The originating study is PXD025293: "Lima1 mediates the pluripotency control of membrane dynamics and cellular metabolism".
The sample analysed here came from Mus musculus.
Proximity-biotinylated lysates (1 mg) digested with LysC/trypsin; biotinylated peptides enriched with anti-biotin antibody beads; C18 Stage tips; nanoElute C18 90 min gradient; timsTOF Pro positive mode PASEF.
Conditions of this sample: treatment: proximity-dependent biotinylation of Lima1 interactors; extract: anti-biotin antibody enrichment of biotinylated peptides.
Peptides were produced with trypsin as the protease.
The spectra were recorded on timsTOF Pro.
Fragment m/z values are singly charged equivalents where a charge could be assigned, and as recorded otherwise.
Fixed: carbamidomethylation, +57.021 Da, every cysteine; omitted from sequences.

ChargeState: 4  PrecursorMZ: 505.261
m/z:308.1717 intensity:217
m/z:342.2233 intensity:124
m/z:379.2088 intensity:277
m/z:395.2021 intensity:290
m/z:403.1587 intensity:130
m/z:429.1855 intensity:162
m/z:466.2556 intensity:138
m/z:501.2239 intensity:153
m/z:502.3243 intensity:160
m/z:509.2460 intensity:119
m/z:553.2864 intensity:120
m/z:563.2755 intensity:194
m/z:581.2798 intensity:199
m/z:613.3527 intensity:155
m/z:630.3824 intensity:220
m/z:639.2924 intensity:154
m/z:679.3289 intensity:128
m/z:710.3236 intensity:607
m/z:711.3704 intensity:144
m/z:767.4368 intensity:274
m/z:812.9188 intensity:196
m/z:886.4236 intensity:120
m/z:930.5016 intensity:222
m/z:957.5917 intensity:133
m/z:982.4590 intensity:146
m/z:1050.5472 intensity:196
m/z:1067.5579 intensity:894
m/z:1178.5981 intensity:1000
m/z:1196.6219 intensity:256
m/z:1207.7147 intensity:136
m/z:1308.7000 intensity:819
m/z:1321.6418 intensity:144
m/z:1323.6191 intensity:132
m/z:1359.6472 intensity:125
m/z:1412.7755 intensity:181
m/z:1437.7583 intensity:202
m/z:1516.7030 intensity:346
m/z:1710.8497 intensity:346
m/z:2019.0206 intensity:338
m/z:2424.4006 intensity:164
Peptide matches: {"VHACIEKLYNSSGRDLR": "60%"}
Neutral mass: 2017.015 Da
Peaks accounted for:
m/z:308.1717 intensity:217 ion:b3
m/z:342.2233 intensity:124 ion:?
m/z:379.2088 intensity:277 ion:?
m/z:395.2021 intensity:290 ion:?
m/z:403.1587 intensity:130 ion:?
m/z:429.1855 intensity:162 ion:?
m/z:466.2556 intensity:138 ion:?
m/z:501.2239 intensity:153 ion:?
m/z:502.3243 intensity:160 ion:?
m/z:509.2460 intensity:119 ion:?
m/z:553.2864 intensity:120 ion:a5
m/z:563.2755 intensity:194 ion:b5-H2O
m/z:581.2798 intensity:199 ion:b5
m/z:613.3527 intensity:155 ion:?
m/z:630.3824 intensity:220 ion:?
m/z:639.2924 intensity:154 ion:?
m/z:679.3289 intensity:128 ion:?
m/z:710.3236 intensity:607 ion:b6
m/z:711.3704 intensity:144 ion:?
m/z:767.4368 intensity:274 ion:?
m/z:812.9188 intensity:196 ion:?
m/z:886.4236 intensity:120 ion:?
m/z:930.5016 intensity:222 ion:?
m/z:957.5917 intensity:133 ion:?
m/z:982.4590 intensity:146 ion:?
m/z:1050.5472 intensity:196 ion:?
m/z:1067.5579 intensity:894 ion:?
m/z:1178.5981 intensity:1000 ion:?
m/z:1196.6219 intensity:256 ion:?
m/z:1207.7147 intensity:136 ion:?
m/z:1308.7000 intensity:819 ion:y11
m/z:1321.6418 intensity:144 ion:?
m/z:1323.6191 intensity:132 ion:?
m/z:1359.6472 intensity:125 ion:?
m/z:1412.7755 intensity:181 ion:?
m/z:1437.7583 intensity:202 ion:y12
m/z:1516.7030 intensity:346 ion:?
m/z:1710.8497 intensity:346 ion:y14
m/z:2019.0206 intensity:338 ion:?
m/z:2424.4006 intensity:164 ion:?